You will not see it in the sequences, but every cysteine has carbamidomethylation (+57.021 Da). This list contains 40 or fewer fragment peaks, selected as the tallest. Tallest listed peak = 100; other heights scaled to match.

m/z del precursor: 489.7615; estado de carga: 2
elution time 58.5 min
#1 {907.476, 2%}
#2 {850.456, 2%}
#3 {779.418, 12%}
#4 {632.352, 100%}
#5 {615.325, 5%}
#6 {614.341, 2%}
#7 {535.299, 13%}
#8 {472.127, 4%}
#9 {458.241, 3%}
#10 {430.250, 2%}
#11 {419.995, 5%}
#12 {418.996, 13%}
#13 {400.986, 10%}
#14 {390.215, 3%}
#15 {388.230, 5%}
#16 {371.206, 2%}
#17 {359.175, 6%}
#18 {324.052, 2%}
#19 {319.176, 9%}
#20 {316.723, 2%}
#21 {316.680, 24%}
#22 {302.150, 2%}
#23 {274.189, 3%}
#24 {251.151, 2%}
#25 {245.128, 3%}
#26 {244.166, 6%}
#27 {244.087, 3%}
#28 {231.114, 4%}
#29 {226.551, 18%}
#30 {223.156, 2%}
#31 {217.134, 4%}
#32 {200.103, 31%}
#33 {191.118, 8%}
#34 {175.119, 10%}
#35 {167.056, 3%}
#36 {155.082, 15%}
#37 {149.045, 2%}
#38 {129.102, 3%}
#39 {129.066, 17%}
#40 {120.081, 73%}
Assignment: AGAFPFNVR
Conf.: 0.99
Modifications: none
Monoisotopic mass: 977.5083 Da
Precursor mass error: +0.2 ppm
Share of listed intensity explained: 72%
Bonds covered: 8 of 8
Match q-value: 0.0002
Precursor neutral mass: 977.508 Da
What each peak is: 120.081 F immonium, 129.066 b2, 175.119 y1, 200.103 b3, 217.134 int FP-CO, 245.128 int FP, 274.189 y2, 316.680 y5 2+, 371.206 y3-NH3, 388.230 y3, 390.215 y6 2+, 458.241 int PFNV, 535.299 y4, 615.325 y5-NH3, 632.352 y5, 779.418 y6, 850.456 y7, 907.476 y8

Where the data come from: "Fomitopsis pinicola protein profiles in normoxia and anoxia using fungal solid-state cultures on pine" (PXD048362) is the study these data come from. Species: Fomitopsis pinicola. Enzymatic digestion was performed using trypsin. Tandem mass spectra were obtained on Orbitrap Exploris 480.